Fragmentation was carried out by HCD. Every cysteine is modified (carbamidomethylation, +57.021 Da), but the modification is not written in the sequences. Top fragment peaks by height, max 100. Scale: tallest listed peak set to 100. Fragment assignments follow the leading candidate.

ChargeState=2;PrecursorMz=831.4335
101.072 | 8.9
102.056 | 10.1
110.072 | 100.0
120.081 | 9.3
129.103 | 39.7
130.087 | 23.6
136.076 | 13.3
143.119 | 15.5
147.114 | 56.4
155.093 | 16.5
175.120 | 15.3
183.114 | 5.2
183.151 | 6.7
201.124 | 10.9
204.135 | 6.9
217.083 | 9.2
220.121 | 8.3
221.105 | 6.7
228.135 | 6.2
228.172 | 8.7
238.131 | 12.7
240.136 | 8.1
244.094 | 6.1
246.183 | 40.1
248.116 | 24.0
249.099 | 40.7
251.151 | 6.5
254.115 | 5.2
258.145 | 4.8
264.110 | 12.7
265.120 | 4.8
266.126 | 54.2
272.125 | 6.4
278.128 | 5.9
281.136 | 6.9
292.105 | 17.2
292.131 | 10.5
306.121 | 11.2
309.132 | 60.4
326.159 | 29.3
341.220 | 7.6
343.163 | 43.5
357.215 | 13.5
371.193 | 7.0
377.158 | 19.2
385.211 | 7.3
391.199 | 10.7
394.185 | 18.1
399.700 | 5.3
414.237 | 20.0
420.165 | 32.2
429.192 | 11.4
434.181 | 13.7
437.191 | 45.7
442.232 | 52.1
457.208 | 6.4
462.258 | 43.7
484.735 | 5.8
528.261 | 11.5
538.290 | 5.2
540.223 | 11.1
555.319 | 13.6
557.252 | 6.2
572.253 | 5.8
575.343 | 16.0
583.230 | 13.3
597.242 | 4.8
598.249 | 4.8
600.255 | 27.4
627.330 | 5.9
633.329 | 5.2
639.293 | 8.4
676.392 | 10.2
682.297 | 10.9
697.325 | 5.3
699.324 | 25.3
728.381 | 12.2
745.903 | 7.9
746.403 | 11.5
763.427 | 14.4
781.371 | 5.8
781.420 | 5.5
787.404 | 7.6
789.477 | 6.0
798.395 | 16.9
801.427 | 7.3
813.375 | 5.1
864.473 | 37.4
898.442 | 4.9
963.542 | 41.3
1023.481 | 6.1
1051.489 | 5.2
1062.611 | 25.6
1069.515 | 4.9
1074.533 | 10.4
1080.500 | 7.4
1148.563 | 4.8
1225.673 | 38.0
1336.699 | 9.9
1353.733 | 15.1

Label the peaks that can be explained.
147.114	y1 +K
246.183	y2 +V
462.258	y4 +SE
575.343	y5 +I
676.392	y6 +T
763.427	y7 +S
864.473	y8 +T
963.542	y9 +V
1062.611	y10 +V
1225.673	y11 +Y
1353.733	y12 +Q
745.903	y13 2+ +H
309.132	b2 +(+43.01)-QH
437.191	b3 +Q
600.255	b4 +Y
699.324	b5 +V
798.395	b6 +V
129.103	y1-H2O
130.087	y1-NH3
228.172	y2-H2O
357.215	y3-H2O
746.403	y7-NH3
1336.699	y12-NH3
292.105	b2-NH3
420.165	b3-NH3
583.230	b4-NH3
682.297	b5-NH3
781.371	b6-NH3
484.735	b8-H2O 2+
1069.515	b9-H2O
281.136	a2
183.114	VT-H2O internal
201.124	VT internal
217.083	SE internal
238.131	HQ-CO internal
266.126	HQ internal
292.131	QY internal
391.199	QYV internal
429.192	HQY internal
528.261	HQYV internal
101.072	imm. Q
102.056	imm. E
110.072	imm. H
136.076	imm. Y

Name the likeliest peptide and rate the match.
(+43.01)-QHQYVVTSTISEVK
Probability correct: 0.99

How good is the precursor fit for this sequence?
That is an error of +6.3 ppm, since the calculated m/z is 831.4283.

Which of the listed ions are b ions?
b2, b3, b4, b5 and b6.

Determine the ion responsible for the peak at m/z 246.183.
The signal at m/z 246.183 is annotated y2: the last 2 residues (VK), charge 1+.